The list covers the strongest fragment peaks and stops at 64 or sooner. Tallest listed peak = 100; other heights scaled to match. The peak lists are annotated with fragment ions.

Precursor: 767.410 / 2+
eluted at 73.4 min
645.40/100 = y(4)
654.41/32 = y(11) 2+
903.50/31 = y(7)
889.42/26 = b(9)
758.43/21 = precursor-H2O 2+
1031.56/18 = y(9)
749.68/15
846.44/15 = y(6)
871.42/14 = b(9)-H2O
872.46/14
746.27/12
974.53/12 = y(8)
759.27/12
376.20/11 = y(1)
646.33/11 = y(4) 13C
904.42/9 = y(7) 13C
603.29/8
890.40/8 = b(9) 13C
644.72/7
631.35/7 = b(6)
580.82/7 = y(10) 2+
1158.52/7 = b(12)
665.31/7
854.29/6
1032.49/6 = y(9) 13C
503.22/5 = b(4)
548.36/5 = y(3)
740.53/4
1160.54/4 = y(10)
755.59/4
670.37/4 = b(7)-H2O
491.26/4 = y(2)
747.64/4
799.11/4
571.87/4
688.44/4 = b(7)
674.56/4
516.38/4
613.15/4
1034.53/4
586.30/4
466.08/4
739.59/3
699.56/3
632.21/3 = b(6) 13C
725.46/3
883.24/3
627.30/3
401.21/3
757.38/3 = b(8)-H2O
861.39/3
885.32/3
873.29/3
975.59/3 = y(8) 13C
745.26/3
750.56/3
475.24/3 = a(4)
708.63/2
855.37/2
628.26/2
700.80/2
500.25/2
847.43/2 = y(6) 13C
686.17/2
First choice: LLFEGAGSNPGDK[TMT6plex]
Estimated confidence: very high, 99%
Molecular formula: C65[13C]4H109N16[15N]O22; Calculated monoisotopic mass: 1532.8038 Da; Bond coverage: 10 of 12; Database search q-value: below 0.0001; Species: Homo sapiens; Residues the ladder does not order: S8-N9

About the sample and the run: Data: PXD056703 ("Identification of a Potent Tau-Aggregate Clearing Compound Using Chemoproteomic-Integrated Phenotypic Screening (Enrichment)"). The sample derives from Homo sapiens. Experimental condition: strain: SH-SY5Y; material: cell lysate; extract: streptavidin enrichment of probe-labelled proteins. Digestion protease: trypsin. Instrument used: Orbitrap Fusion Lumos. Fragmentation used: CID. Fragment m/z values are accurate only to about 0.5.